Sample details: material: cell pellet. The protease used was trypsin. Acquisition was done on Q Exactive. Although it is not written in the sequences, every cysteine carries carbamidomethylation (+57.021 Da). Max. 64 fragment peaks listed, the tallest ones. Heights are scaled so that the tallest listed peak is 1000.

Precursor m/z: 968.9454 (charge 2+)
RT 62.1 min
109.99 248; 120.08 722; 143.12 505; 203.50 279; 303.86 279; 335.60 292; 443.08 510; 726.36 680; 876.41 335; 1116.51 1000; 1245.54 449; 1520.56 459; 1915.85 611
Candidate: AVEGSFTEFQDVYMGTR - weak, 60%; or none of these - weak, 40%
Peaks accounted for: y6 726.36 | y9 1116.51 | y10 1245.54 | a2 143.12 | imm. F 120.08